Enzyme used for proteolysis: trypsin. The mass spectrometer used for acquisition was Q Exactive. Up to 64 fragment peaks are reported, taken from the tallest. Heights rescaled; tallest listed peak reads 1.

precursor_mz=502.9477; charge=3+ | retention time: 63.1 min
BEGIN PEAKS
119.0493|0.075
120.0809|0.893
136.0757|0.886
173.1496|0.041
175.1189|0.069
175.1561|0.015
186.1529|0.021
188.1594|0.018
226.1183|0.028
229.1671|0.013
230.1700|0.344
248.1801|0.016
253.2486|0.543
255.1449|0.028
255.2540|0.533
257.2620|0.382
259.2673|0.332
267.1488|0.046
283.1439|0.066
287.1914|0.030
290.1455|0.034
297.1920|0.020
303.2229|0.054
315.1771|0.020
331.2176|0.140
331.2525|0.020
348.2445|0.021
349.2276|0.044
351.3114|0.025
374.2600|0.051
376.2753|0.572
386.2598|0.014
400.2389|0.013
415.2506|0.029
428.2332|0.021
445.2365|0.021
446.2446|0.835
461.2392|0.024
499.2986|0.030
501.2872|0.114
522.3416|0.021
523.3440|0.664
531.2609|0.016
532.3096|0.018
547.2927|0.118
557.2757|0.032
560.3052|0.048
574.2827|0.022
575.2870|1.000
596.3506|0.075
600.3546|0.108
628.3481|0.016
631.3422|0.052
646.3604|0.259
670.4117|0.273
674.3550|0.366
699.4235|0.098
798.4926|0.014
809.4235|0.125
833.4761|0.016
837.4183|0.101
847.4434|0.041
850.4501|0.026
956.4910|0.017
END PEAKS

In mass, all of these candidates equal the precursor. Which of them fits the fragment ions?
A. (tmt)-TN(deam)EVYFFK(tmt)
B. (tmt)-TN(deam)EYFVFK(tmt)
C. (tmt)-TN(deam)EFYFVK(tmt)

Choice A ((tmt)-TN(deam)EVYFFK(tmt)).

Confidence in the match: very strong, 99%
Ion assignments:
y1 376.2753
y2 523.3440
y3 670.4117
y4 833.4761
b1 331.2176
b2 446.2446
b3 575.2870
b4 674.3550
b5 837.4183
b2-H2O 428.2332
b3-H2O 557.2757
a1 303.2229
a3 547.2927
a4 646.3604
a5 809.4235
imm(F) 120.0809
imm(Y) 136.0757
tag ion 230.1700